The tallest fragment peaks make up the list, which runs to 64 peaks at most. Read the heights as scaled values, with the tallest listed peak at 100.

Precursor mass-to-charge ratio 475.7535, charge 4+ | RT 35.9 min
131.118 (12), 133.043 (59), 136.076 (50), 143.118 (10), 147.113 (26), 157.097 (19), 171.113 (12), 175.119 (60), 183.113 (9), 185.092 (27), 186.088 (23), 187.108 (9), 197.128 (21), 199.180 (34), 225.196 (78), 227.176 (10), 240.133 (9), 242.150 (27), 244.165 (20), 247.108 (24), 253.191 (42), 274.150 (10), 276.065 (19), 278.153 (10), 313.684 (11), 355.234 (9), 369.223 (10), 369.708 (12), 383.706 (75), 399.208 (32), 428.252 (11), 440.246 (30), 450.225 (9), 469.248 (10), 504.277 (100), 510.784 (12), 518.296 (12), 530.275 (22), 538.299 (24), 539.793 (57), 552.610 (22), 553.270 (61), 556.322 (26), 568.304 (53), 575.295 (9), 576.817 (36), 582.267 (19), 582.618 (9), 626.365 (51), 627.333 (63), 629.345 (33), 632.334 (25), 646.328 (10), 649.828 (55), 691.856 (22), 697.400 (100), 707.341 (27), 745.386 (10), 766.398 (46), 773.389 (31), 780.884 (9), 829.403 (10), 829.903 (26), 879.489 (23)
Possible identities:
1) ILQYESEQQHKDLLR | 0.90
PTMs: none | Chemical formula: C83H134N24O27 | Precursor mass error: -0.1 ppm | Intensity explained: 17% | Source protein: Sorbin and SH3 domain-containing protein 2 (SORBS2, O94875) | Protein's organism: Homo sapiens
Peak assignments: 175.119 y1; 627.333 y10^2; 691.856 y11^2; 773.389 y12^2; 227.176 b2; 355.234 b3; 518.296 b4; 510.784 y8-NH3^2; 199.180 a2; 136.076 immonium Y

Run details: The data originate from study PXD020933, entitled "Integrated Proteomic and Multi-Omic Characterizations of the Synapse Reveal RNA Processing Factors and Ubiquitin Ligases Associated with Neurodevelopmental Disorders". The study covers Homo sapiens and Mus musculus. Sample details: material: fetal cortex; time: third trimester; extract: postsynaptic density fraction. Digest: trypsin. The peptide ions were fragmented by HCD; the mass spectrometer was Q Exactive.